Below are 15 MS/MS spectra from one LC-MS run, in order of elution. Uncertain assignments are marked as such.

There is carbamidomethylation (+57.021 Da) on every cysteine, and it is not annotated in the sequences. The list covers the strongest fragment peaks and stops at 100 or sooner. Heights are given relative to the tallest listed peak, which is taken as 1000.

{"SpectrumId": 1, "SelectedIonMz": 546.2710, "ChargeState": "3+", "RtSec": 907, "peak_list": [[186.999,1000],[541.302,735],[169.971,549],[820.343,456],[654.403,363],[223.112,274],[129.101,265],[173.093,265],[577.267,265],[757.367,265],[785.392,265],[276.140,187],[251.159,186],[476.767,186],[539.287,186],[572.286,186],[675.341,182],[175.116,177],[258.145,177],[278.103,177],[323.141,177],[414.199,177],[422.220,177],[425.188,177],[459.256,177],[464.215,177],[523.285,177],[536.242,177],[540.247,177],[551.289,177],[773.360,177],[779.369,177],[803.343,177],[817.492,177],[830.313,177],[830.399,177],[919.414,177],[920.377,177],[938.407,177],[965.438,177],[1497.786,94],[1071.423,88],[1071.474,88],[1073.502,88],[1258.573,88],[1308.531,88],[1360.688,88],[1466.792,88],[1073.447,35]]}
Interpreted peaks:
541.302 → y5
654.403 → y6 +L
276.140 → b2 +M[+15.9949]K
577.267 → b5 +ETA
820.343 → b7 +EN
129.101 → y1-H2O
919.414 → b8-CH4SO
540.247 → b9-NH3²⁺
Putative IDs:
1) M[+15.9949]KETAENYLGHTVK	90%

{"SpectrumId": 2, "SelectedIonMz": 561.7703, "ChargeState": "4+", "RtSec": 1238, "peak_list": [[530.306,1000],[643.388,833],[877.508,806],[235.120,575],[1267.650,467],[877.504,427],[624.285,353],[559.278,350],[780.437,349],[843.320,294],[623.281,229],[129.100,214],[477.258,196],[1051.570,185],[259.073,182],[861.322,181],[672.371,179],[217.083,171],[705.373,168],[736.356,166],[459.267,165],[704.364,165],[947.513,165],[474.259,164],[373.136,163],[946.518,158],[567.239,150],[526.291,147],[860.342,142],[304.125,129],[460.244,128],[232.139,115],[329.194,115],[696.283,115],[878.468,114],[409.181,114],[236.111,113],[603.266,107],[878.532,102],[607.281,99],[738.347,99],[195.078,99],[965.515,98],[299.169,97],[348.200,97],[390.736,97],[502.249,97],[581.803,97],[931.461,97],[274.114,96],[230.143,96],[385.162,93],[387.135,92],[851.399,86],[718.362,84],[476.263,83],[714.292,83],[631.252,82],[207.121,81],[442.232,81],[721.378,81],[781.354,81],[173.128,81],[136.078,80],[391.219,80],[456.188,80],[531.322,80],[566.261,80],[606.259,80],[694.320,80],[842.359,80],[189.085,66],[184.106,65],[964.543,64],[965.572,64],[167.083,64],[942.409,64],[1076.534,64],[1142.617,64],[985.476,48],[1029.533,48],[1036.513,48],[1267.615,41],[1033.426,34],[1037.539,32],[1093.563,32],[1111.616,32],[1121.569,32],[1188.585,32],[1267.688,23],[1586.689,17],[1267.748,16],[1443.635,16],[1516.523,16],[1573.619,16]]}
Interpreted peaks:
232.139 → y2 +GR
459.267 → y4 +NI
530.306 → y5 +A
643.388 → y6 +I
780.437 → y7 +H
877.504 → y8 +P
964.543 → y9 +S
1051.570 → y10 +S
526.291 → y10²⁺
1267.650 → y12 +SE
946.518 → y9-H2O
947.513 → y9-NH3
474.259 → y9-NH3²⁺
581.803 → y11-H2O²⁺
259.073 → b2-NH3
387.135 → b3-H2O
631.252 → b5-NH3
860.342 → b7-H2O
861.322 → b7-NH3
409.181 → SSPH internal
Putative IDs:
1) QM[+15.9949]EKDETVSESSPHIANIGR	90%

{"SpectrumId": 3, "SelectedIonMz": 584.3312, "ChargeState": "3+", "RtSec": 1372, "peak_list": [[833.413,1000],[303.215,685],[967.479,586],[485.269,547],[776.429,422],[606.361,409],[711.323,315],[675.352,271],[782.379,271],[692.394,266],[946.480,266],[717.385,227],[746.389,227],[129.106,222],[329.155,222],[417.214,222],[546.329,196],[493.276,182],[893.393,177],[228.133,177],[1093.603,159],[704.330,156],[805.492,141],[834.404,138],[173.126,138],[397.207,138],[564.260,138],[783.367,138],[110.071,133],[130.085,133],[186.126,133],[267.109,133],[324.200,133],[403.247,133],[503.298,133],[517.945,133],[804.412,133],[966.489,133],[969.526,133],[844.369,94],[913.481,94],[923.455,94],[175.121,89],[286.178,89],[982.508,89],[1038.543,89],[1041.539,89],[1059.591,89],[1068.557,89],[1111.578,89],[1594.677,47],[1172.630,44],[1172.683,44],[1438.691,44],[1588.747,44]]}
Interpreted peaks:
175.121 → y1 +R
303.215 → y2 +K
675.352 → y5 +EQD
746.389 → y6 +A
833.413 → y7 +S
417.214 → y7²⁺
946.480 → y8 +I
1059.591 → y9 +L
1172.683 → y10 +L
776.429 → y13²⁺ +HEI
805.492 → b7
403.247 → b7²⁺
110.071 → imm. H
Putative IDs:
1) AKHEILLISAEQDKR	99%

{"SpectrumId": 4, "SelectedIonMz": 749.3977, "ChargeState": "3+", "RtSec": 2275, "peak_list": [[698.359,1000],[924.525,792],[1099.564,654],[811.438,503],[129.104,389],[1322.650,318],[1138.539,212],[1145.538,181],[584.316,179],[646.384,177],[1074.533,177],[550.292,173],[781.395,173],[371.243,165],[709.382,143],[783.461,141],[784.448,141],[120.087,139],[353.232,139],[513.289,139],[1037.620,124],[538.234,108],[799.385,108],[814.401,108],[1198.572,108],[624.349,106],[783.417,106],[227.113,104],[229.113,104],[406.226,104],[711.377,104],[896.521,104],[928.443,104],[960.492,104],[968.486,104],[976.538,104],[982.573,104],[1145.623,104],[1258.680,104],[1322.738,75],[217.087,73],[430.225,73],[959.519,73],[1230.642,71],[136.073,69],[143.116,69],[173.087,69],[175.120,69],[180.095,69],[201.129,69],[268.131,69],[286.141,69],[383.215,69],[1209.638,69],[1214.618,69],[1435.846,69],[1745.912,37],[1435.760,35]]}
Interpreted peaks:
1138.539 → y10
1322.650 → y12 +IA
1435.760 → y13 +L
584.316 → b5
698.359 → b6 +N
811.438 → b7 +I
406.226 → b7²⁺
924.525 → b8 +L
1037.620 → b9 +I
129.104 → y1-H2O
709.382 → y13-H2O²⁺
371.243 → a3
Putative IDs:
1) RIENANILIANTGM[+15.9949]DTDKIK	90%

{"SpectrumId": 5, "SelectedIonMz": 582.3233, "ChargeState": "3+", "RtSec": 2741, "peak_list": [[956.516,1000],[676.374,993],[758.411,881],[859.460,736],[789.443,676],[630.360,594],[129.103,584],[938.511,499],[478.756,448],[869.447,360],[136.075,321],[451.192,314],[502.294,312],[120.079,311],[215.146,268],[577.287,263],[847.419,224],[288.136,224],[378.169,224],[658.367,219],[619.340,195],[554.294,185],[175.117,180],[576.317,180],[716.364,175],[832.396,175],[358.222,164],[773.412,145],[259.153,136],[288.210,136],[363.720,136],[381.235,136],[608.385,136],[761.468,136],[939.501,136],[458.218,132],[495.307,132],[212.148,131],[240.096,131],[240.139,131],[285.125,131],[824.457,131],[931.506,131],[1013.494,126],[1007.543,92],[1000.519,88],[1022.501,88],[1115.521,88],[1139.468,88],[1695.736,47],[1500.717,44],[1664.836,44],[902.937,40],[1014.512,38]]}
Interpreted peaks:
175.117 → y1 +R
502.294 → y4 +DVL
630.360 → y5 +Q
758.411 → y6 +Q
859.460 → y7 +T
956.516 → y8 +P
478.756 → y8²⁺
676.374 → b6
789.443 → b7 +I
938.511 → y8-H2O
939.501 → y8-NH3
658.367 → b6-H2O
576.317 → precursor-H2O³⁺
136.075 → imm. Y
Putative IDs:
1) IGKVDYIPTQQDVLR	99%

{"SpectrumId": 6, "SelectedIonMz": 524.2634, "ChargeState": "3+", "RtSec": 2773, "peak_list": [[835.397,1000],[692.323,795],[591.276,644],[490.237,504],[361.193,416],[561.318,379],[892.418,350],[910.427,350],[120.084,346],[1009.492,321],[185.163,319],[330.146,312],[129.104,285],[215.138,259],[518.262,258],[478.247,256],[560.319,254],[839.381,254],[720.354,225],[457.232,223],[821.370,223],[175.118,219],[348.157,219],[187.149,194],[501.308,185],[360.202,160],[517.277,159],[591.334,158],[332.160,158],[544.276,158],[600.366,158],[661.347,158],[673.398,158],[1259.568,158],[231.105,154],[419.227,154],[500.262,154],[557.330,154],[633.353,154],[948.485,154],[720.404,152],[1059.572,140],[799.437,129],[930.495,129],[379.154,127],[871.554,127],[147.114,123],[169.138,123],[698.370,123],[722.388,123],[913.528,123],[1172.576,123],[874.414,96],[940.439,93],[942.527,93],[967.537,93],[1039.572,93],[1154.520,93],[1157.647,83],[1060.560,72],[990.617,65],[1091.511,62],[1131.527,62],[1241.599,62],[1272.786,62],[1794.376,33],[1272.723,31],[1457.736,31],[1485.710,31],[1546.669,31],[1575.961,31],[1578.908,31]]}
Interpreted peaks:
175.118 → y1 +R
591.276 → y5
692.323 → y6 +T
839.381 → y7 +F
910.427 → y8 +A
1009.492 → y9 +V
1172.576 → y10 +Y
1259.568 → y11 +S
215.138 → b2 +IT
661.347 → b6
821.370 → y7-H2O
892.418 → y8-H2O
1241.599 → y11-H2O
720.354 → y13-H2O²⁺
544.276 → b5-H2O
518.262 → precursor-H2O³⁺
330.146 → PSY-H2O internal
348.157 → PSY internal
419.227 → VAFT internal
120.084 → imm. F
Putative IDs:
1) ITPSYVAFTTEGER	99%

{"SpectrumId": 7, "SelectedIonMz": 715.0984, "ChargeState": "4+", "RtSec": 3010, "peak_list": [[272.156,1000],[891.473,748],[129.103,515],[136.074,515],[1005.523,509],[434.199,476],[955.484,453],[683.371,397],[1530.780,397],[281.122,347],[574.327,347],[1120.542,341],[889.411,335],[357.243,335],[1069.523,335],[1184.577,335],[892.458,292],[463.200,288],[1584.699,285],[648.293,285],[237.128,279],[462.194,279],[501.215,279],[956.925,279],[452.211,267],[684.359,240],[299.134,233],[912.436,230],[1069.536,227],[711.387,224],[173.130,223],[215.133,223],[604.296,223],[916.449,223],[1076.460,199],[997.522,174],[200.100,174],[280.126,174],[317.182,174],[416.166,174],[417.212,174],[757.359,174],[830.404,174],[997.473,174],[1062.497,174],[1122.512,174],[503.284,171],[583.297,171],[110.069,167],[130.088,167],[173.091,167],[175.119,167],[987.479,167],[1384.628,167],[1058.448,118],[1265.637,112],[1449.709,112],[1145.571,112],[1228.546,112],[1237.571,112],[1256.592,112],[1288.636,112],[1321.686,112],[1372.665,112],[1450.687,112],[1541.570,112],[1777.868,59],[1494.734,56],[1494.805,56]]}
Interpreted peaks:
175.119 → y1 +R
574.327 → y5
711.387 → y6 +H
955.484 → y8 +PM[+15.9949]
1069.523 → y9 +N
757.359 → y13²⁺
272.156 → b3 +TGL
683.371 → b7
1145.571 → b11
891.473 → y8-CH4SO
1005.523 → y9-CH4SO
1120.542 → y10-CH4SO
1449.709 → y13-CH4SO
912.436 → y16-H2O²⁺
997.473 → y18-H2O²⁺
1228.546 → y22-NH3²⁺
1256.592 → b12-NH3
281.122 → PSN-H2O internal
299.134 → PSN internal
110.069 → imm. H
136.074 → imm. Y
Putative IDs:
1) TGLIPSNYVAEQAESIDNPM[+15.9949]HEAAKR	90%

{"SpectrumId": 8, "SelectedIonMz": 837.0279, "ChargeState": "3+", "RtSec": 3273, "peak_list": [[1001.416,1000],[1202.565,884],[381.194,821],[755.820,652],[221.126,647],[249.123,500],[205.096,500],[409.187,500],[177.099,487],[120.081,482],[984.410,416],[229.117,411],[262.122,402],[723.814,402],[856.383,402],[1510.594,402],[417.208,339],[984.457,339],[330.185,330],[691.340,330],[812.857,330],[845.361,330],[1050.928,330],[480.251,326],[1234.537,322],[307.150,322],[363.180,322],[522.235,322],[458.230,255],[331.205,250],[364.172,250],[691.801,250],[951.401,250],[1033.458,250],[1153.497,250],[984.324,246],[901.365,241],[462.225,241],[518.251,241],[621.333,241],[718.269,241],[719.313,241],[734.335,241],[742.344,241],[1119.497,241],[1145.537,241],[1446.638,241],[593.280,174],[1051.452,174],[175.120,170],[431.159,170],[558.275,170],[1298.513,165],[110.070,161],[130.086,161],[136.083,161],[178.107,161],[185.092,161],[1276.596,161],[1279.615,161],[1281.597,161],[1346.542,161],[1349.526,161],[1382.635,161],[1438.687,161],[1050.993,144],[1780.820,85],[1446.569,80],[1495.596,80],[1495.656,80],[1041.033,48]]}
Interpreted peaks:
522.235 → y5
1298.513 → y12
1510.594 → y14 +PD
755.820 → y14²⁺
1001.416 → y18²⁺
1050.928 → y19²⁺ +V
205.096 → b2 +GF
262.122 → b3 +G
409.187 → b4 +F
856.383 → b16²⁺
130.086 → y1-NH3
1234.537 → y12-CH4SO
723.814 → y14-CH4SO²⁺
381.194 → a4
120.081 → imm. F
Putative IDs:
1) GFGFVTFENPDDAKDAM[+15.9949]EGM[+15.9949]NGK	90%

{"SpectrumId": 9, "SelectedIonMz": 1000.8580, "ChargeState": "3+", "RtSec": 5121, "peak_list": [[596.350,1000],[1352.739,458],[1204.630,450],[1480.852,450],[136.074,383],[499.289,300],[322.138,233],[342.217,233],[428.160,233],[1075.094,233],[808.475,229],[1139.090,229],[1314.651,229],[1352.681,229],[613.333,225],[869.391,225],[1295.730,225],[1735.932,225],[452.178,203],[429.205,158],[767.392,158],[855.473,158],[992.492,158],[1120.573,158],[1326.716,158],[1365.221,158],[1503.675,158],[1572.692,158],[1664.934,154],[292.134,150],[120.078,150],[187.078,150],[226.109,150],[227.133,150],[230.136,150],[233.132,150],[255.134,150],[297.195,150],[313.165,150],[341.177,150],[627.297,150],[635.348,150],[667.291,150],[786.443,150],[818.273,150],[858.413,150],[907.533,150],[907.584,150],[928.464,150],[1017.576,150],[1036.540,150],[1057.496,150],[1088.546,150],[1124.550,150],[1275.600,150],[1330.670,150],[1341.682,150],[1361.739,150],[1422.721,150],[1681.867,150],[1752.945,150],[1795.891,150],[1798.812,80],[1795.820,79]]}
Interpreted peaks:
499.289 → y5
596.350 → y6 +P
907.584 → y9 +VVI
1295.730 → y12 +CEV
1352.739 → y13 +G
1480.852 → y14 +K
1664.934 → y16 +AL
1017.576 → y20²⁺
1075.094 → y21²⁺ +D
1204.630 → y24²⁺ +MGA
1365.221 → b28²⁺
322.138 → TGY internal
136.074 → imm. Y
Putative IDs:
1) ATVTGYMGADQLGAALKGCEVVVIPAGVPR	90%

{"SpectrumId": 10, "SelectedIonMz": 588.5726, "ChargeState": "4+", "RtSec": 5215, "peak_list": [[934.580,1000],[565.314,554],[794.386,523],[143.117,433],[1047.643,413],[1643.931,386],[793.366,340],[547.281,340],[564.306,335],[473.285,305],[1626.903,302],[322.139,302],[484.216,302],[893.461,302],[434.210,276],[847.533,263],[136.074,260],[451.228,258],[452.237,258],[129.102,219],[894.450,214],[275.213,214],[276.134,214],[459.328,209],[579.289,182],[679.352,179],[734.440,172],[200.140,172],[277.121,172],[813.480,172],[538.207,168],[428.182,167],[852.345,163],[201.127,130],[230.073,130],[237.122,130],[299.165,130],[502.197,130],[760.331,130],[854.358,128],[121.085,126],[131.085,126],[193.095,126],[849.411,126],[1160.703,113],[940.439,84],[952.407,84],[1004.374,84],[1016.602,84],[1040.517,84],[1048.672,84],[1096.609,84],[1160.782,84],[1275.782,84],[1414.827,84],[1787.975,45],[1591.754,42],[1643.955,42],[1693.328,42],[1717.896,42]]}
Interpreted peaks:
459.328 → y4
847.533 → y7 +LFQ
934.580 → y8 +S
1047.643 → y9 +I
1643.955 → y15
129.102 → y1-H2O
1414.827 → y13-H2O
1626.903 → y15-NH3
813.480 → y15-H2O²⁺
143.117 → a2
322.139 → TGY internal
484.216 → PNTGN internal
136.074 → imm. Y
Putative IDs:
1) AVTGYTDPNTGNIISLFQALKK	60%

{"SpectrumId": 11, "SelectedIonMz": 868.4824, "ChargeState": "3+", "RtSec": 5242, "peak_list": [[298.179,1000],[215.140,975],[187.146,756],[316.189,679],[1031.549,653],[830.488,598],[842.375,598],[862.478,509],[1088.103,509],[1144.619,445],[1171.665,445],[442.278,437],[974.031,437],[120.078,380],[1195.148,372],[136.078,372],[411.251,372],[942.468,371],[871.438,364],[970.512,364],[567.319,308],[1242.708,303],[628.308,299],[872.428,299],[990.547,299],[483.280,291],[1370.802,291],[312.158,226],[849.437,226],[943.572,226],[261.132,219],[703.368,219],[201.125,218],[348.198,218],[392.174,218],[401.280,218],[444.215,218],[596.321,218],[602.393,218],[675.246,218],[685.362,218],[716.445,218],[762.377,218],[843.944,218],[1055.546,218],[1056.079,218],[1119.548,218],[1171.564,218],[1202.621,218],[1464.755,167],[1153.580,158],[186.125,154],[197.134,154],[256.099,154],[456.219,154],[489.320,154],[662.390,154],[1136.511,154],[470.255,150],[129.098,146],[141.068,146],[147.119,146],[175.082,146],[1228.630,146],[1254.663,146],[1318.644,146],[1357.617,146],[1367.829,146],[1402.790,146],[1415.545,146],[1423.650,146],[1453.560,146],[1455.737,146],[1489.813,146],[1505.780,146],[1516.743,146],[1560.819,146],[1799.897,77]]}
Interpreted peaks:
602.393 → y6
830.488 → y8 +NN
943.572 → y9 +I
1171.665 → y11 +DL
1242.708 → y12 +A
1370.802 → y13 +K
974.031 → y19²⁺
1031.549 → y20²⁺ +D
1088.103 → y21²⁺ +I
1144.619 → y22²⁺ +L
1195.148 → y23²⁺ +T
215.140 → b2 +TL
316.189 → b3 +T
201.125 → y2-NH3
298.179 → b3-H2O
187.146 → a2
862.478 → precursor-H2O³⁺
Putative IDs:
1) TLTLIDTGIGM[+15.9949]TKADLINNLGTIAK	45%
2) TLTIIDTGIGM[+15.9949]TKADLINNLGTIAK	45%

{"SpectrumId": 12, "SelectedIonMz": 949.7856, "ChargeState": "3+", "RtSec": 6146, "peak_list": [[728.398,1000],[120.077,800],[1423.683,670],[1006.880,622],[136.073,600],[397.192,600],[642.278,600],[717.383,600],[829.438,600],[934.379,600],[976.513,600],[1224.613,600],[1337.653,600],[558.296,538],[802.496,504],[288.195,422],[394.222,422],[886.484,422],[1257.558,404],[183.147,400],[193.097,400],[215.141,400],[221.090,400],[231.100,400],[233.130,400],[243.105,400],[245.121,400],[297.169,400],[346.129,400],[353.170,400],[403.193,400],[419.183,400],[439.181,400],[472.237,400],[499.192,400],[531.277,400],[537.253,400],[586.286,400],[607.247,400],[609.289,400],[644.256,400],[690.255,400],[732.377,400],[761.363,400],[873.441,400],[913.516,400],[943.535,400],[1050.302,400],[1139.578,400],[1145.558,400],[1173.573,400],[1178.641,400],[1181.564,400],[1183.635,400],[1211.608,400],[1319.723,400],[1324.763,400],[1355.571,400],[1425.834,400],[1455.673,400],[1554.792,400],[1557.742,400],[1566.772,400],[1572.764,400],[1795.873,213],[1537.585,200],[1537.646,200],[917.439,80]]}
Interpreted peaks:
215.141 → b2 +TL
728.398 → b6
829.438 → b7 +T
976.513 → b8 +F
1139.578 → b9 +Y
1554.792 → b13
1337.653 → b11-NH3
1795.873 → b15-NH3
136.073 → imm. Y
Putative IDs:
1) TLRDIETFYNTTVEEM[+15.9949]PM[+15.9949]NVADLI	90%

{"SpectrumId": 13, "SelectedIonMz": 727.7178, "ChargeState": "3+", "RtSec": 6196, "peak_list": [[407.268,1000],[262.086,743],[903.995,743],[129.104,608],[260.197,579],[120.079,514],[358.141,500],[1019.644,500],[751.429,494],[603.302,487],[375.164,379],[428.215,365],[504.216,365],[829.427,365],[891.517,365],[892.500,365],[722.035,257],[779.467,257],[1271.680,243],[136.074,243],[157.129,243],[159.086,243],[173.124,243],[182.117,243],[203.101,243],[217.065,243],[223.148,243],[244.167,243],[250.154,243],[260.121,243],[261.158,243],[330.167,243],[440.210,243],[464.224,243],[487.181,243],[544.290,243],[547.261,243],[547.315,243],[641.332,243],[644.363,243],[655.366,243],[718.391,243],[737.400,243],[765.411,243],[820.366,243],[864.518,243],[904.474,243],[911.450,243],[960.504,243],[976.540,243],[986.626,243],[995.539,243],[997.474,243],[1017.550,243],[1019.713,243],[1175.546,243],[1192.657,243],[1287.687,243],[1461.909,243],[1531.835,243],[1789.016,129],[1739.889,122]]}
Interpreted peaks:
260.197 → y2 +LK
407.268 → y3 +F
891.517 → y7
903.995 → y15²⁺
1017.550 → y17²⁺ +NL
262.086 → b2 +M[+15.9949]N
375.164 → b3 +L
504.216 → b4 +E
129.104 → y1-H2O
358.141 → b3-NH3
440.210 → b4-CH4SO
487.181 → b4-NH3
722.035 → precursor-NH3³⁺
330.167 → LES internal
120.079 → imm. F
Putative IDs:
1) M[+15.9949]NLESEIESLKEELIFLK	90%

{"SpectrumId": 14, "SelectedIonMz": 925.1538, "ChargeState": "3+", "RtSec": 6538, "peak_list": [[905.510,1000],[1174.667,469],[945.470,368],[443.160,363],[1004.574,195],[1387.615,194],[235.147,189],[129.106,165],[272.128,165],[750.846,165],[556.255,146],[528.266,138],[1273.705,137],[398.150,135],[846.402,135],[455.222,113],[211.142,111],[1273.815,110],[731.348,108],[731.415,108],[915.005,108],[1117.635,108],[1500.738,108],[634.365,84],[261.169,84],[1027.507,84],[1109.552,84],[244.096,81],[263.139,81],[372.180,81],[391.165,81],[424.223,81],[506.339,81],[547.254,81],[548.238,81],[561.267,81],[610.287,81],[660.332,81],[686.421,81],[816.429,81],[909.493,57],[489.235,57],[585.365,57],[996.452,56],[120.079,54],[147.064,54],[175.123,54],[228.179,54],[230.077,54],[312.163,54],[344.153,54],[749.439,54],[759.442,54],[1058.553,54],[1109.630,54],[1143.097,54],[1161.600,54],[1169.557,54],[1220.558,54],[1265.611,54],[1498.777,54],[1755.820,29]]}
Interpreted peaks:
915.005 → y17²⁺
1143.097 → y21²⁺
263.139 → b2 +YV
489.235 → b4 +EP
731.348 → b6 +IE
846.402 → b7 +D
945.470 → b8 +V
749.439 → y14-NH3²⁺
235.147 → a2
120.079 → imm. F
Putative IDs:
1) YVEPIEDVPCGNIVGLVGVDQFLIK	60%

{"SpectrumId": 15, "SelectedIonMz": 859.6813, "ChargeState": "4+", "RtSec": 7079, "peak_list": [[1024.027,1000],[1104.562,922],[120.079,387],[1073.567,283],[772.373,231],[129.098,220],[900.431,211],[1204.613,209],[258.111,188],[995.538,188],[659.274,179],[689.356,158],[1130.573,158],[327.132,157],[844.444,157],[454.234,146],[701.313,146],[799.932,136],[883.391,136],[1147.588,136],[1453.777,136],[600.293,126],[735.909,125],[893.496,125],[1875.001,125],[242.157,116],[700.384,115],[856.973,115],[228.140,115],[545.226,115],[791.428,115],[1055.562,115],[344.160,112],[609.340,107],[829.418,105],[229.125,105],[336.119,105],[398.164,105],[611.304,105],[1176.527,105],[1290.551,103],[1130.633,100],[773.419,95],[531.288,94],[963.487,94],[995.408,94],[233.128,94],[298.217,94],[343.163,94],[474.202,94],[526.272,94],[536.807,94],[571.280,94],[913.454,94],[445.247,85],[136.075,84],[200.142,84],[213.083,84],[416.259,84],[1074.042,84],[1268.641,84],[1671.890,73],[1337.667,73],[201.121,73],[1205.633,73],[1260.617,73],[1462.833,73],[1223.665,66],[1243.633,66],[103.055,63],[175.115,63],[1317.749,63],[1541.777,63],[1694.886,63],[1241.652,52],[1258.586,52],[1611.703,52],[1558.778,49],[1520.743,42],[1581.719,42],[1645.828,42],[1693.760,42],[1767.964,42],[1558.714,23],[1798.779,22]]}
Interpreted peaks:
689.356 → y6
700.384 → y12²⁺
735.909 → y13²⁺ +A
799.932 → y14²⁺ +Q
1875.001 → y16 +YI
995.538 → y17²⁺ +D
1024.027 → y18²⁺ +G
1073.567 → y19²⁺ +V
1130.573 → y20²⁺ +N
1268.641 → y22²⁺ +EF
398.164 → b4
545.226 → b5 +F
659.274 → b6 +N
772.373 → b7 +L
900.431 → b8 +Q
1176.527 → b10 +EF
1290.551 → b11 +N
1260.617 → b22²⁺
1055.562 → y9-NH3
1453.777 → y13-NH3
791.428 → y14-NH3²⁺
1694.886 → y15-NH3
883.391 → b8-NH3
201.121 → IS internal
336.119 → GDY internal
120.079 → imm. F
136.075 → imm. Y
Putative IDs:
1) APNDFNLQEFNVGDYIQAVLDRNLAENISR	98%

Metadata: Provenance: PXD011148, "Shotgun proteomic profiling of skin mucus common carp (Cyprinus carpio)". Organism: Cyprinus carpio. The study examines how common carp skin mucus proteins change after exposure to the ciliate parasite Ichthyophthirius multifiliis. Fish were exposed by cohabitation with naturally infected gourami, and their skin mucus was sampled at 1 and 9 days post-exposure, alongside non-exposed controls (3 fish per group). The sample: material: skin mucus; treatment: Ichthyophthirius multifiliis exposure by cohabitation; time: 9 days post-exposure; group: exposed 9 days. The proteins underwent trypsin digestion. Instrument = TripleTOF 5600.